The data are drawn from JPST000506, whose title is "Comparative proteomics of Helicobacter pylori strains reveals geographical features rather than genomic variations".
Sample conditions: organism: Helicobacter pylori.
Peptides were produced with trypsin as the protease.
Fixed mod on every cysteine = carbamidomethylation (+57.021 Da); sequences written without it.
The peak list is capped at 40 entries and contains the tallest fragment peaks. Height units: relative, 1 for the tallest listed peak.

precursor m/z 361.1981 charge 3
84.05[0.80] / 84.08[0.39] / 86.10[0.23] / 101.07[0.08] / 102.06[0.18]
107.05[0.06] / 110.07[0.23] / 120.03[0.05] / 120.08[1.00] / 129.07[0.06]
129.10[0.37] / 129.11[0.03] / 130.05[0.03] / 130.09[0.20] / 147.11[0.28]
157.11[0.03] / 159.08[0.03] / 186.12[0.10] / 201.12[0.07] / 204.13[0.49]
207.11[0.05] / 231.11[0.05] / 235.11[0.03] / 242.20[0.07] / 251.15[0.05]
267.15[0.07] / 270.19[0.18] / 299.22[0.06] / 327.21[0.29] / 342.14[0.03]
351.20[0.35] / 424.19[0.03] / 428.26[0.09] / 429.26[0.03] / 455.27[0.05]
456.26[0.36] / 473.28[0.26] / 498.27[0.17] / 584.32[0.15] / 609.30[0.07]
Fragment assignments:
- 120.08: imm(F)
- 84.05: imm(E-H2O)
- 204.13: y2
- 84.08: imm(K-NH3)
- 129.10: y1-H2O
- 456.26: b4
- 351.20: y3
- 327.21: b3
- 147.11: y1
- 86.10: imm(L/I)
- 130.09: y1-NH3
- 102.06: imm(E)
- 270.19: b2
- 498.27: y4
- 584.32: b5
- 186.12: y2-H2O
- 428.26: a4
- 101.07: imm(Q)
- 609.30: y5-NH3
- 242.20: a2
- 299.22: a3
- 129.11: a1
Best match: RLGEQFFGK 99%
Monoisotopic mass: 1080.5716 Da | Mass error: +0.8 ppm | Intensity explained: 83% | Bond coverage: 7 of 8 | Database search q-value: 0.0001 | Residues whose order the peaks leave open: R1-L2